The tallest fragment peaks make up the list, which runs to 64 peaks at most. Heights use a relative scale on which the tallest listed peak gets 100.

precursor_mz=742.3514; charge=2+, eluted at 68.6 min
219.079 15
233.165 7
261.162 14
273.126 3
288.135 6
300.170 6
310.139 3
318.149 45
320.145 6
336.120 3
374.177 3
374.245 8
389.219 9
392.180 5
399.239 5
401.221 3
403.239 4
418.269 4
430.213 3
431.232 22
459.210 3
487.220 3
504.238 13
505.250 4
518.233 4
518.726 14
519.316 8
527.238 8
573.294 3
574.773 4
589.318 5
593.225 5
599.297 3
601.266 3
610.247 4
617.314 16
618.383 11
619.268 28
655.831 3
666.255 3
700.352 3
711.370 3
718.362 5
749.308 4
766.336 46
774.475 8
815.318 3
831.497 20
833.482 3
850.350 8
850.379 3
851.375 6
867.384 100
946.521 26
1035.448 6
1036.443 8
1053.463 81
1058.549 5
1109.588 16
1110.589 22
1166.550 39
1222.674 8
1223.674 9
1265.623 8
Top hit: SMVLWTFDDNQK
Match probability: 0.99
Mods: none
Molecular formula: C66H98N16O21S
Theoretical neutral mass: 1482.6813 Da
Backbone bonds with an ion: 8 of 11
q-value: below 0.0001
Peak labels:
- y3 +NQK, 389.219
- y4 +D, 504.238
- y5 +D, 619.268
- y6 +F, 766.336
- y7 +T, 867.384
- y8 +W, 1053.463
- y8++, 527.238
- y9 +L, 1166.550
- y10 +V, 1265.623
- b2 +SM, 219.079
- b3 +V, 318.149
- b4 +L, 431.232
- b5 +W, 617.314
- b6 +T, 718.362
- y4-NH3, 487.220
- y5-H2O, 601.266
- y6-NH3, 749.308
- y7-NH3, 850.350
- y8-H2O, 1035.448
- y8-NH3, 1036.443
- y8-H2O++, 518.233
- y8-NH3++, 518.726
- y9-H2O++, 574.773
- b5-H2O, 599.297
- b6-H2O, 700.352
- a4, 403.239
- a5, 589.318
- WT internal, 288.135
- LW internal, 300.170
- VLW internal, 399.239
- LWT internal, 401.221

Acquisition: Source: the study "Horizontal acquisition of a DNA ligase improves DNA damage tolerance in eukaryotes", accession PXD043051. The sample under study is from Adineta vaga. Recorded for this sample: material: whole animal soluble protein extract. Cleavage enzyme: trypsin. Data were collected on timsTOF Pro.